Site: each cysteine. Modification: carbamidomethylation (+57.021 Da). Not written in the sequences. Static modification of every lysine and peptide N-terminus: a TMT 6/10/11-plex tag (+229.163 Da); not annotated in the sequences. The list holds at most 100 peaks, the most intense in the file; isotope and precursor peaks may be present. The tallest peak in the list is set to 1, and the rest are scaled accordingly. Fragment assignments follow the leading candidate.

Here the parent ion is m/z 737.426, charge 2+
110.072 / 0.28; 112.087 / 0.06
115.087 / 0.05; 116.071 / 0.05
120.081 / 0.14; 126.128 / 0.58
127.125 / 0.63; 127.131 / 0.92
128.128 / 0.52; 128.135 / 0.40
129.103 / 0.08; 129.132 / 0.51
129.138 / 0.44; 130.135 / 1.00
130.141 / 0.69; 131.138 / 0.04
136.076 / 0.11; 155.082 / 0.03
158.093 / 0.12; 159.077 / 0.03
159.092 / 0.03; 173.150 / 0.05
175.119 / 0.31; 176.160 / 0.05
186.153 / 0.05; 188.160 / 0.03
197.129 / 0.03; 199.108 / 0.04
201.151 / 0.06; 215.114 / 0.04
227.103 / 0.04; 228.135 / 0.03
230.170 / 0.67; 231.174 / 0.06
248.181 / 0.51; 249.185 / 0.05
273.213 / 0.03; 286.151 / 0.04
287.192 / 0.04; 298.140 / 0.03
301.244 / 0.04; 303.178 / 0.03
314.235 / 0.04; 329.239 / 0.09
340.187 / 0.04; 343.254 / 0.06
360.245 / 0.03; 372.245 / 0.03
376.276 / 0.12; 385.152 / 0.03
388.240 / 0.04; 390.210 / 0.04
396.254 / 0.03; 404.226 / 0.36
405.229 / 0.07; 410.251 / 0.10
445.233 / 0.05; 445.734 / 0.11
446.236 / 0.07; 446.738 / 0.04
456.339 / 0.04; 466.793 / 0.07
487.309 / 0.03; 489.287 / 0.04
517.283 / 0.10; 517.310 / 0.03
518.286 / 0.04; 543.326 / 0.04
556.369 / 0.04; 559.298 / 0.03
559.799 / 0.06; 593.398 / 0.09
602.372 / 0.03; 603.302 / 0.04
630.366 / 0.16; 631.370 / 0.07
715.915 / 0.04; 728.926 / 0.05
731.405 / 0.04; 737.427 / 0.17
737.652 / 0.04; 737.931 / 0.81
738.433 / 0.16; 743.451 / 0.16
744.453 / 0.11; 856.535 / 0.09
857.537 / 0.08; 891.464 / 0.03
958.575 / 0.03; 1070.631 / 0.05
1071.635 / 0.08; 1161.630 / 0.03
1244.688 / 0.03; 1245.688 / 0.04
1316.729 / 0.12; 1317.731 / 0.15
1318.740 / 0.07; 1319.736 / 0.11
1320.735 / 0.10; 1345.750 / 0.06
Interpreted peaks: {"175.119": "y1", "303.178": "y3", "404.226": "y4", "731.405": "y7", "287.192": "b1", "388.240": "b2", "517.283": "b3", "630.366": "b4", "743.451": "b5", "856.535": "b6", "1070.631": "b8", "158.093": "y1-NH3", "215.114": "y2-NH3", "286.151": "y3-NH3", "360.245": "a2", "489.287": "a3", "602.372": "a4", "737.427": "precursor(2+)", "112.087": "R-NH3 immonium", "230.170": "tag ion", "126.128": "tag reporter", "127.125": "tag reporter", "127.131": "tag reporter", "128.128": "tag reporter", "128.135": "tag reporter", "129.132": "tag reporter", "129.138": "tag reporter", "130.135": "tag reporter", "130.141": "tag reporter", "131.138": "tag reporter", "231.174": "tag ion 13C", "405.229": "y4 13C", "518.286": "b3 13C", "631.370": "b4 13C", "744.453": "b5 13C", "857.537": "b6 13C"}
Top hit: GTELLLVDTAGR (0.99)
Mods: only the fixed ones | Calculated mass: 1472.8401 Da | Share of listed intensity explained: 63% | Backbone bonds with an ion: 9 of 11 | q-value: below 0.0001 | Source protein: Signal recognition particle receptor FtsY (ftsY, Q31KB7) | Position in protein: 398-409 | Precursor neutral mass: 1472.837 Da

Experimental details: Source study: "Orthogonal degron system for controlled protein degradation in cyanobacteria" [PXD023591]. Source species: Synechococcus elongatus PCC 7942 = FACHB-805. Sample conditions: strain: PCC 7942; method: TMT labelling, nanoLC-MS/MS Q Exactive HF-X, HCD DDA; mixed conditions: uninduced, 2 h induced, 4 h induced degron system (3 replicates each). Proteins were digested with trypsin.